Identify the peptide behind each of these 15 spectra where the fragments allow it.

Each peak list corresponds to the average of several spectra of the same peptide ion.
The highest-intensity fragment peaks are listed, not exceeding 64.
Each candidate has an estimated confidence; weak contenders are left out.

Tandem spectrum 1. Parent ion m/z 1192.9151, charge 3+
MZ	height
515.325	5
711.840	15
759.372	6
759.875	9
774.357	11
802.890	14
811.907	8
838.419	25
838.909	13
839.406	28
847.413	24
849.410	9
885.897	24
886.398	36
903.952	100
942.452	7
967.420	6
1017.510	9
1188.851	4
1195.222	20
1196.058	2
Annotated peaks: 515.325 -> y4 | 711.840 -> b13++ | 759.372 -> b14-H2O++ | 759.875 -> b14-H2O++ 13C | 802.890 -> b15-H2O++ | 811.907 -> b15++ | 838.419 -> b16-H2O++ | 838.909 -> b16-H2O++ 13C | 847.413 -> b16++ | 885.897 -> y15++ | 886.398 -> y15++ 13C | 903.952 -> b17++ | 942.452 -> y16++
Proposed peptides:
#1 AMASHHSMIILETLSAIPEPQDEDTSEQLLNR (60%)

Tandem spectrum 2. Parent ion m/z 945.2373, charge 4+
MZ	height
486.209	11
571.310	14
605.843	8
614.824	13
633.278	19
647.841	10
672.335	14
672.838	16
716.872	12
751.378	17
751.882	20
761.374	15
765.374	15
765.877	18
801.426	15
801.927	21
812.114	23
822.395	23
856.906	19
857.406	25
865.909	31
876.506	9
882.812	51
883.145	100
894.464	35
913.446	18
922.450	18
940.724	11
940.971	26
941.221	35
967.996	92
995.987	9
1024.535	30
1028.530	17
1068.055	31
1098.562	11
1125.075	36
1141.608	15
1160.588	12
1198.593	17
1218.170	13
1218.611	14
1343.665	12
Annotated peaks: 486.209 -> b5 | 571.310 -> b11++ | 614.824 -> b12++ | 633.278 -> b6 | 647.841 -> y13++ | 672.335 -> b13++ | 672.838 -> b13++ 13C | 751.882 -> y15++ | 761.374 -> b7 | 765.374 -> b14++ | 765.877 -> b14++ 13C | 801.426 -> y16++ | 801.927 -> y16++ 13C | 822.395 -> b15++ | 856.906 -> b16-H2O++ | 857.406 -> b16-NH3++ | 865.909 -> b16++ | 894.464 -> y17++ | 913.446 -> b17-H2O++ | 922.450 -> b17++ | 940.724 -> p-H2O++++ | 940.971 -> p-NH3++++ | 941.221 -> p-NH3++++ 13C | 967.996 -> y18++ | 995.987 -> b18++ | 1024.535 -> y19++ | 1028.530 -> b10 | 1068.055 -> y20++ | 1125.075 -> y21++ | 1141.608 -> b11 | 1198.593 -> y33+++ | 1343.665 -> b13
Proposed peptides:
#1 ALDDAFKPLGISDWNSIFWVAHPGGPAILDQVEAK (90%)
Calculated mass: 3776.9202 Da
Residues the ladder does not order: A1-L2, D3-A5, P8-G10, A21-H22, P23-K35

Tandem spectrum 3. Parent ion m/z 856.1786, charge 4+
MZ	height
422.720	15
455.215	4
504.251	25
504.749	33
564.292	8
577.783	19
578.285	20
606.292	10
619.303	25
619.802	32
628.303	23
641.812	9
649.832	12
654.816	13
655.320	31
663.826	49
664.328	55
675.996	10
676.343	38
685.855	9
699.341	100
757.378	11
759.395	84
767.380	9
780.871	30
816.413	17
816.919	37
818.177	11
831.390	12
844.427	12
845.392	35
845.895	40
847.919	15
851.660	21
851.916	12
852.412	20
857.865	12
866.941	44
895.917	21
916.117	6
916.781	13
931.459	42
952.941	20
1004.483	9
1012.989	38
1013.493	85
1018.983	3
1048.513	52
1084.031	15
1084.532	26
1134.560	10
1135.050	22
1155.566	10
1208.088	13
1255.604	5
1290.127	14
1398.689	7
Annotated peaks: 422.720 -> b8++ | 504.251 -> b9++ | 577.783 -> b10++ | 578.285 -> y16+++ | 619.303 -> b11-H2O++ | 619.802 -> b11-NH3++ | 628.303 -> b11++ | 654.816 -> b12-H2O++ | 655.320 -> b12-NH3++ | 663.826 -> b12++ | 664.328 -> b12++ 13C | 676.343 -> b6 | 699.341 -> b13++ | 759.395 -> y14++ | 780.871 -> b14++ | 816.413 -> y15++ | 844.427 -> b8 | 845.392 -> b15++ | 845.895 -> b15++ 13C | 851.660 -> p-H2O++++ | 851.916 -> p-NH3++++ | 866.941 -> y16++ | 895.917 -> b16++ | 916.117 -> y25+++ | 931.459 -> y17++ | 952.941 -> b17++ | 1004.483 -> y18-NH3++ | 1012.989 -> y18++ | 1013.493 -> y18++ 13C | 1048.513 -> y19++ | 1084.031 -> y20++ | 1084.532 -> y29+++ | 1134.560 -> y21++ | 1135.050 -> y21++ 13C | 1208.088 -> y22++ | 1255.604 -> b11
Proposed peptides:
#1 AVDRPHPAYFTAAYETNPAYAETSIRPVSAR (90%)
Calculated mass: 3420.6851 Da
Residues the ladder does not order: A1-V2, D3-H6, P7-A8, P18-R31

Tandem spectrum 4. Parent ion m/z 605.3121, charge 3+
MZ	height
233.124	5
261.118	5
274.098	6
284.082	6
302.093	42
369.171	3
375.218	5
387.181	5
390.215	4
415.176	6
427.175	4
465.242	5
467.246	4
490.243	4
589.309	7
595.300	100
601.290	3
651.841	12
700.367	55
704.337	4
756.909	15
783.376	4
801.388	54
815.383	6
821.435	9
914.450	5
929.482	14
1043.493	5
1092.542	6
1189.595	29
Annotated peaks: 233.124 -> internal PY-CO | 261.118 -> internal PY | 274.098 -> a3 | 284.082 -> b3-H2O | 302.093 -> b3 | 375.218 -> y3 | 387.181 -> a4 | 415.176 -> b4 | 427.175 -> internal PDVD | 465.242 -> y8++ | 490.243 -> y4 | 589.309 -> y5 | 595.300 -> y10++ | 601.290 -> internal PYKPD | 651.841 -> y11++ | 700.367 -> y12++ | 704.337 -> y6 | 756.909 -> y13++ | 783.376 -> y7-H2O | 801.388 -> y7 | 821.435 -> y14++ | 929.482 -> y8 | 1092.542 -> y9 | 1189.595 -> y10
Proposed peptides:
#1 DGEIPIPYKPDVDVEK (99%)
Calculated mass: 1812.9145 Da
Residues the ladder does not order: D1-G2, V14-K16

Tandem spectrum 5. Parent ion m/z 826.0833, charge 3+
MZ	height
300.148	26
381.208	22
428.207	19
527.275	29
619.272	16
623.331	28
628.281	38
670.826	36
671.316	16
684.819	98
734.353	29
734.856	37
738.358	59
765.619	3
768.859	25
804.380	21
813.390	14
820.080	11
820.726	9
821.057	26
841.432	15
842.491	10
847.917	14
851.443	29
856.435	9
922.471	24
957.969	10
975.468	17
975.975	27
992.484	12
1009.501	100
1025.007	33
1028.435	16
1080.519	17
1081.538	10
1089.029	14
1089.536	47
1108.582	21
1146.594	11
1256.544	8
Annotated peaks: 300.148 -> b3 | 381.208 -> y3 | 428.207 -> b4 | 527.275 -> b5 | 619.272 -> b11-H2O++ | 623.331 -> y5 | 628.281 -> b11++ | 684.819 -> b12++ | 734.353 -> b13++ | 734.856 -> b13++ 13C | 738.358 -> y6 | 768.859 -> b14-H2O++ | 804.380 -> b15-H2O++ | 813.390 -> b15++ | 820.080 -> p-H2O+++ | 851.443 -> y7 | 922.471 -> y8 | 975.468 -> y17++ | 975.975 -> y17++ 13C | 992.484 -> y9-NH3 | 1009.501 -> y9 | 1025.007 -> y18++ | 1080.519 -> y19-NH3++ | 1089.029 -> y19++ | 1108.582 -> y10
Proposed peptides:
#1 DALQVQEHYGNIVSALDEIFSK (99%)
Calculated mass: 2475.2282 Da
Residues the ladder does not order: D1-L3, Q6-N11, E18-I19, F20-K22

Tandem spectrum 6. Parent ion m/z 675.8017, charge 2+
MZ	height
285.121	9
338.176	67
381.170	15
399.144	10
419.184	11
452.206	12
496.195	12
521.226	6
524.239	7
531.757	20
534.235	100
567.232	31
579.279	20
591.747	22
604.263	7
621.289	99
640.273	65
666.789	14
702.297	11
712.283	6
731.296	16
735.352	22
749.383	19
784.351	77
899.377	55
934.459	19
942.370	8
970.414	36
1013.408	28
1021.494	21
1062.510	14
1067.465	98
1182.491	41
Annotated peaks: 338.176 -> y2 | 381.170 -> b4 | 399.144 -> internal DPAD | 452.206 -> b5 | 496.195 -> internal PDPAD | 524.239 -> y4 | 534.235 -> y9++ | 567.232 -> b6 | 591.747 -> y10++ | 604.263 -> y5-NH3 | 621.289 -> y5 | 640.273 -> y11++ | 666.789 -> p-H2O++ | 712.283 -> b7-H2O | 784.351 -> y6 | 899.377 -> y7 | 970.414 -> y8 | 1013.408 -> b10 | 1067.465 -> y9 | 1182.491 -> y10
Proposed peptides:
#1 APDPADYPADYR (99%)
Calculated mass: 1349.5888 Da
Residues the ladder does not order: A9-D10, Y11-R12

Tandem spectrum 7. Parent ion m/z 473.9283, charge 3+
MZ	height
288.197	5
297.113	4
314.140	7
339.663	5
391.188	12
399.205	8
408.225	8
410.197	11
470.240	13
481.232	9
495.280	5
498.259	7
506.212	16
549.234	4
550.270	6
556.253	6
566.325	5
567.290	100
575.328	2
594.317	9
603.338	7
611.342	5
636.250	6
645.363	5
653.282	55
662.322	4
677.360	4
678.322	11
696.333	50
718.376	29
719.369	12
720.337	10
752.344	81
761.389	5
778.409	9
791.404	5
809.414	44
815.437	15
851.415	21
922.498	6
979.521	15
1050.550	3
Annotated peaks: 314.140 -> internal ANAG | 339.663 -> y6-H2O++ | 399.205 -> y3 | 470.240 -> y4 | 481.232 -> b6-NH3 | 498.259 -> b6 | 550.270 -> y5-NH3 | 567.290 -> y5 | 594.317 -> b7-NH3 | 611.342 -> b7 | 678.322 -> y6-H2O | 696.333 -> y6 | 791.404 -> y7-H2O | 809.414 -> y7 | 922.498 -> y8 | 979.521 -> y9 | 1050.550 -> y10
Proposed peptides:
#1 ALANAGLIEPASHR (99%)
Calculated mass: 1418.7630 Da
Residues the ladder does not order: A1-N4, S12-R14

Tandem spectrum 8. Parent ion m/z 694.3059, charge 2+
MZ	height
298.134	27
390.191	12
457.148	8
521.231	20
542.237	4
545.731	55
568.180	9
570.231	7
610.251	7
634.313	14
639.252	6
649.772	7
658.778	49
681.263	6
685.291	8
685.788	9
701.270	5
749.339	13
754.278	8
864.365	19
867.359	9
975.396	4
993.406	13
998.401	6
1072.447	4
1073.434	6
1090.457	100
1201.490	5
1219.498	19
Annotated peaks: 298.134 -> b3 | 390.191 -> y3 | 457.148 -> internal PEDD | 521.231 -> y4 | 545.731 -> y9++ | 570.231 -> internal PEDDI | 610.251 -> y10++ | 634.313 -> y5 | 639.252 -> b6 | 649.772 -> y11-H2O++ | 658.778 -> y11++ | 685.291 -> p-H2O++ | 685.788 -> p-NH3++ | 701.270 -> internal PEDDIM | 749.339 -> y6 | 754.278 -> b7 | 864.365 -> y7 | 867.359 -> b8 | 975.396 -> y8-H2O | 993.406 -> y8 | 998.401 -> b9 | 1072.447 -> y9-H2O | 1073.434 -> y9-NH3 | 1090.457 -> y9 | 1201.490 -> y10-H2O | 1219.498 -> y10
Proposed peptides:
#1 APEPEDDIMNEK (99%)
Calculated mass: 1386.5973 Da
Residues the ladder does not order: N10-K12

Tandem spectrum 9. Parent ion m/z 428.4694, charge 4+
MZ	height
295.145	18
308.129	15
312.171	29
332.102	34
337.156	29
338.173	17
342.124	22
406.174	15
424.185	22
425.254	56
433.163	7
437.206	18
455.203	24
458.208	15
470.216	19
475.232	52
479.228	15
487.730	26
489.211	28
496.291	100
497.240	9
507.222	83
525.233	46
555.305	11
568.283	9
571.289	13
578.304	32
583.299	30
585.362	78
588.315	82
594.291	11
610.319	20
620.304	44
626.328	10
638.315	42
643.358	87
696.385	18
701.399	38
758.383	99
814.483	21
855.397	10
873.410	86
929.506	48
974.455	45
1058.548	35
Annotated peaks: 295.145 -> y2-NH3 | 312.171 -> y2 | 332.102 -> internal TDD | 337.156 -> b3 | 406.174 -> b4-H2O | 424.185 -> b4 | 425.254 -> y3 | 437.206 -> y7++ | 487.730 -> y8++ | 496.291 -> y4 | 497.240 -> a5 | 507.222 -> b5-H2O | 525.233 -> b5 | 610.319 -> a6 | 620.304 -> b6-H2O | 626.328 -> y5-NH3 | 638.315 -> b6 | 643.358 -> y5 | 758.383 -> y6 | 855.397 -> y7-H2O | 873.410 -> y7 | 974.455 -> y8
Proposed peptides:
#1 AQHSTIVTDDFALHR (99%)
Calculated mass: 1709.8485 Da
Residues the ladder does not order: A1-H3, H14-R15

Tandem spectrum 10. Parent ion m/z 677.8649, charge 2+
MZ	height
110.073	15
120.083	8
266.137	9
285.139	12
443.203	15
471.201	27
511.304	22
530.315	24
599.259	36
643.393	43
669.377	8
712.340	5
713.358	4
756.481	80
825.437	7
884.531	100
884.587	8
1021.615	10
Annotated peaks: 110.073 -> H immonium | 120.083 -> F immonium | 285.139 -> internal FH | 443.203 -> a4 | 471.201 -> b4 | 511.304 -> y9++ | 530.315 -> y5 | 599.259 -> b5 | 643.393 -> y6 | 669.377 -> p-NH3++ | 712.340 -> b6 | 756.481 -> y7 | 825.437 -> b7 | 884.531 -> y8 | 1021.615 -> y9
Proposed peptides:
#1 DAFHQILNGLAR (90%)
Calculated mass: 1353.7153 Da
Residues the ladder does not order: D1-F3, N8-R12

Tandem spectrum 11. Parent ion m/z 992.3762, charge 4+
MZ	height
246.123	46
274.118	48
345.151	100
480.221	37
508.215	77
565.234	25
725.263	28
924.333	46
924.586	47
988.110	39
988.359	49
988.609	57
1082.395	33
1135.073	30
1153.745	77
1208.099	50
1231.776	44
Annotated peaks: 246.123 -> a2 | 274.118 -> b2 | 345.151 -> b3 | 480.221 -> a4 | 508.215 -> b4 | 565.234 -> b5 | 725.263 -> b6 | 988.110 -> p-NH3++++ | 988.359 -> p-NH3++++ 13C | 988.609 -> p-NH3++++ 13C2 | 1153.745 -> y28+++ | 1208.099 -> y29+++
Proposed peptides:
#1 C[Carbamidomethyl]LAYGC[Carbamidomethyl]C[Carbamidomethyl]ELENATC[Carbamidomethyl]C[Carbamidomethyl]EDHSSC[Carbamidomethyl]C[Carbamidomethyl]PHDYPVC[Carbamidomethyl]SVR (60%)

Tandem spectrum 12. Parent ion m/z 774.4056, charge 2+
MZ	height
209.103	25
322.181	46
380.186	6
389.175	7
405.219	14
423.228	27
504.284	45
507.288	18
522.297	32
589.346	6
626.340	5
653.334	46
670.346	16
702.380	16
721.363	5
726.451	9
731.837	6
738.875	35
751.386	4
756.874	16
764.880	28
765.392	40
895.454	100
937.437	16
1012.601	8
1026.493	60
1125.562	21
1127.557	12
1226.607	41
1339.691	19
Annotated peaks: 209.103 -> b2 | 322.181 -> b3 | 389.175 -> internal PQY | 405.219 -> b4-H2O | 423.228 -> b4 | 504.284 -> b5-H2O | 507.288 -> y5 | 522.297 -> b5 | 653.334 -> b6 | 670.346 -> y6 | 738.875 -> y13++ | 765.392 -> p-H2O++ | 895.454 -> y8 | 1026.493 -> y9 | 1125.562 -> y10 | 1226.607 -> y11 | 1339.691 -> y12
Proposed peptides:
#1 AHLTVMPQYGFGVK (99%)
Calculated mass: 1546.7966 Da
Residues the ladder does not order: P7-Q8, G10-K14

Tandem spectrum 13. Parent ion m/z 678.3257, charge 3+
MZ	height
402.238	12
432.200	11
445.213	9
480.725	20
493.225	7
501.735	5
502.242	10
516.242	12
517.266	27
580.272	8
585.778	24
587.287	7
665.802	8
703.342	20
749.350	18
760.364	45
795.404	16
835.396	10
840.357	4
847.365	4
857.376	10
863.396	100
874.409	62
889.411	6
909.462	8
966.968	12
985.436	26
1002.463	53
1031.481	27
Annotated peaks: 402.238 -> y3 | 432.200 -> b7++ | 480.725 -> b8++ | 493.225 -> y8-NH3++ | 501.735 -> y8++ | 516.242 -> b9++ | 517.266 -> y4 | 580.272 -> b10++ | 585.778 -> y10++ | 665.802 -> b12++ | 703.342 -> y5 | 749.350 -> b6 | 760.364 -> y6 | 835.396 -> a7 | 857.376 -> y7-NH3 | 863.396 -> b7 | 874.409 -> y7 | 985.436 -> y8-NH3 | 1002.463 -> y8 | 1031.481 -> b9
Proposed peptides:
#1 ATYHLYNPAQNGWDLNR (99%)
Calculated mass: 2031.9551 Da
Residues the ladder does not order: A1-Y6, L15-R17

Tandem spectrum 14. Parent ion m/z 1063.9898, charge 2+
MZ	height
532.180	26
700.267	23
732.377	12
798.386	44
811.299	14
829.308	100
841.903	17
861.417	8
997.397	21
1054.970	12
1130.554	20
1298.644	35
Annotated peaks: 532.180 -> b5 | 700.267 -> b7 | 732.377 -> y8 | 798.386 -> y17++ | 811.299 -> b8-H2O | 829.308 -> b8 | 841.903 -> y18++ | 861.417 -> y9 | 997.397 -> b10 | 1054.970 -> p-H2O++ | 1130.554 -> y12 | 1298.644 -> y14
Proposed peptides:
#1 ADEESPAEPAPTAEGEGAVATK (90%)
Calculated mass: 2125.9651 Da
Residues the ladder does not order: A1-E4, P6-A7, P9-A10, P11-A13, G15-K22

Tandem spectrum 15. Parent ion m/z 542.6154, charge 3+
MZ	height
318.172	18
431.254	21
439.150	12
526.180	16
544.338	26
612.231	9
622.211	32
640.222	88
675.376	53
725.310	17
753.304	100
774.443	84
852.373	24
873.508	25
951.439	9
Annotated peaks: 318.172 -> y3 | 431.254 -> y4 | 439.150 -> b4 | 526.180 -> b5 | 544.338 -> y5 | 612.231 -> a6 | 622.211 -> b6-H2O | 640.222 -> b6 | 675.376 -> y6 | 725.310 -> a7 | 753.304 -> b7 | 774.443 -> y7 | 852.373 -> b8 | 873.508 -> y8 | 951.439 -> b9
Proposed peptides:
#1 DHADSNIVVMLIGNK (99%)
Calculated mass: 1624.8243 Da
Residues the ladder does not order: D1-D4, G13-K15

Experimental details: Sample organism: Zea mays. The spectra were recorded with CID fragmentation.